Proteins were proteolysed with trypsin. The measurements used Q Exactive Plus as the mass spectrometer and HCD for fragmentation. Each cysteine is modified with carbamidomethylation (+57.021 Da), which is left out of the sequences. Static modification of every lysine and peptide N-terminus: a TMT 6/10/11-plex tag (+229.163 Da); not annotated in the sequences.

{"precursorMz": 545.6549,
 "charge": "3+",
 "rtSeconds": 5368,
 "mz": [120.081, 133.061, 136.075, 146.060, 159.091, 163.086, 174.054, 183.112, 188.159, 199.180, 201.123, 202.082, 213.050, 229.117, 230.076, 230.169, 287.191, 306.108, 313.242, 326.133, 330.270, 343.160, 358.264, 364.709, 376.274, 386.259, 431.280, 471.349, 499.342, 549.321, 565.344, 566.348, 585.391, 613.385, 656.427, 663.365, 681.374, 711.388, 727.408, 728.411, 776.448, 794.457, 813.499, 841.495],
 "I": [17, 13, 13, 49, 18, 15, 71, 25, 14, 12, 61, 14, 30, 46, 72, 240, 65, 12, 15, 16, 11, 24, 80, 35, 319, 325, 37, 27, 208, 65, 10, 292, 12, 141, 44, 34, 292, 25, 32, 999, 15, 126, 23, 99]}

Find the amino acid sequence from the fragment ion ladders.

Neutral mass 1633.943 Da (precursor m/z 545.6549, 3+).

Series: y; read from: C-terminus; start: water plus a proton (19.018):
y1 376.274: +357.256 = K(+229.16)
y2 566.348: +190.074 = W(+3.99)
y3 681.374: +115.026 = D
y4 794.457: +113.083 = L/I
Intact peptide (MH+) less the final y ion: 840.49 = a stretch that the mass alone does not identify

b series, read from the N-terminus, beginning at a proton (1.007):
b1 287.191: +286.184 = G with the terminal +229.16
b2 386.259: +99.068 = V
b3 499.342: +113.083 = L/I
b4 613.385: +114.043 = N
b5 728.411: +115.026 = D
b6 841.495: +113.084 = L/I

Matched peptide: GVINDILDW[+3.9949]K. Calculated mass: 1633.945 Da. Telling L from I takes more than these masses.

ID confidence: 0.90
Fragment matches:
- 728.411: b5
- 386.259: b2
- 376.274: y1
- 566.348: y2
- 681.374: y3
- 230.169: tag ion
- 499.342: b3
- 613.385: b4
- 794.457: y4
- 841.495: b6
- 358.264: a2
- 230.076: int ND
- 549.321: y2-NH3
- 287.191: b1
- 201.123: int DI-CO
- 229.117: int DI
- 663.365: y3-H2O
- 471.349: a3
- 711.388: b5-NH3
- 343.160: int IND
- 813.499: a6
- 159.091: imm W
- 776.448: y4-H2O
- 202.082: int ND-CO
- 306.108: int DW[+3.9949]
- 585.391: a4